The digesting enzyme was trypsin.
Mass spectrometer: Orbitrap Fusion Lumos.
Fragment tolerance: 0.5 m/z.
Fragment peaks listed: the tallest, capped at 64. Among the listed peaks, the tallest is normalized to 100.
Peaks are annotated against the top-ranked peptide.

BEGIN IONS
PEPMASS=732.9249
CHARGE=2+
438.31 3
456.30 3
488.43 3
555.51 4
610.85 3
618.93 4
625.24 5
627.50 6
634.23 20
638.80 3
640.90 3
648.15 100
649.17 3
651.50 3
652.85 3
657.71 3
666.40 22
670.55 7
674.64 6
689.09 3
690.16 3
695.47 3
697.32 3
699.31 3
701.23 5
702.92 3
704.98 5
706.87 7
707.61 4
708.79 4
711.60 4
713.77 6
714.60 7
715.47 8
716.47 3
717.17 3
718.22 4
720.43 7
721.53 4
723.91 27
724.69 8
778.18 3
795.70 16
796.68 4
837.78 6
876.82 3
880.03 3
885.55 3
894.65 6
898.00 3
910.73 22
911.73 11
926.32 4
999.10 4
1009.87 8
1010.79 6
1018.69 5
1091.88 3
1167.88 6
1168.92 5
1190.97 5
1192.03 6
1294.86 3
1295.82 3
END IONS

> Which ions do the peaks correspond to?
795.70 is y8, 910.73 is y9 +D, 1009.87 is y10 +V, 1167.88 is y12 +GT, 634.23 is y13++ +V, 555.51 is b6, 670.55 is b7 +D, 1091.88 is b11, 1190.97 is b12 +V, 723.91 is prec-H2O++, 796.68 is y8 isotope, 911.73 is y9 isotope, 1010.79 is y10 isotope, 1168.92 is y12 isotope

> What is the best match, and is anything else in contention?
1. VVVGTVDPNPLVAGK | 99%

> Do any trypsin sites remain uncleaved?
The peptide contains none.